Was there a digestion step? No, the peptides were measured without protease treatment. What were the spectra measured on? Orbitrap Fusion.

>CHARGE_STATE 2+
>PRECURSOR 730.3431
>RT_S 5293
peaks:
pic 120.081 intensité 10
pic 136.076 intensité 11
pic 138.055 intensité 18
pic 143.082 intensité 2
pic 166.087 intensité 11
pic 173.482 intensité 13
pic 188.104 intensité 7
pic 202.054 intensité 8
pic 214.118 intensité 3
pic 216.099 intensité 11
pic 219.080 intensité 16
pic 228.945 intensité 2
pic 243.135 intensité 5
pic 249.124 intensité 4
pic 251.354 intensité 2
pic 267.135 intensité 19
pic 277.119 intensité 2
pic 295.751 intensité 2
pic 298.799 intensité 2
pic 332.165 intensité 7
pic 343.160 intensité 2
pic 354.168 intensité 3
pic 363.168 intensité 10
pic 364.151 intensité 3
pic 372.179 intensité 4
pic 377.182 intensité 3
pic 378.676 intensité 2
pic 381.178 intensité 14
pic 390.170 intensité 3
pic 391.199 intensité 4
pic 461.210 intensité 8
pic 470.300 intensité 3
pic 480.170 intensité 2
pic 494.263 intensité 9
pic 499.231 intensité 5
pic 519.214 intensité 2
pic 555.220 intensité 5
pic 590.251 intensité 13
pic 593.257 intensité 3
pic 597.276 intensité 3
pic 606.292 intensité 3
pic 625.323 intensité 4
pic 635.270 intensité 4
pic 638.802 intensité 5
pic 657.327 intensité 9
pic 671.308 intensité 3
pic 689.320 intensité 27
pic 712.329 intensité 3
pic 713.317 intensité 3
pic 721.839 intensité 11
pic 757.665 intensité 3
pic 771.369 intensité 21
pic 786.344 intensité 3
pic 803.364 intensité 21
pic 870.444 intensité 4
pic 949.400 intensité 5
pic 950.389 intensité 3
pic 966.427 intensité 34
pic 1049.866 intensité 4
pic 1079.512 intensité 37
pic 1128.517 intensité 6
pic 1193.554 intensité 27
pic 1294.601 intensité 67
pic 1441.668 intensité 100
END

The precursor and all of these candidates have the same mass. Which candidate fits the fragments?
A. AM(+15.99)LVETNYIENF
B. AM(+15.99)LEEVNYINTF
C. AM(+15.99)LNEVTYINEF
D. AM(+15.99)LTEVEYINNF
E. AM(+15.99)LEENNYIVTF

B, AM(+15.99)LEEVNYINTF.

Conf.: 99%
Identified fragments:
ion	m/z
b11	1294.601
b9	1079.512
b8	966.427
b10	1193.554
b6	689.320
y6	771.369
b7	803.364
y2	267.135
b2	219.080
y3	381.178
b5	590.251
Y immonium	136.076
int(NT)	216.099
y1	166.087
y3-H2O	363.168
F immonium	120.081
y5	657.327
y4	494.263
b4	461.210
b3	332.165
int(NT-CO)	188.104
y9	1128.517
int(LE)	243.135
b8-NH3	949.400
y2-H2O	249.124
y7	870.444
int(LEE)	372.179
int(NYI)	391.199
b6-CH4SO	625.323
int(M(+15.99)LE)	390.170
b6-H2O	671.308
int(VN)	214.118
int(VNY)	377.182
y3-NH3	364.151
int(LEE-H2O)	354.168
int(M(+15.99)LEE)	519.214
int(EVN)	343.160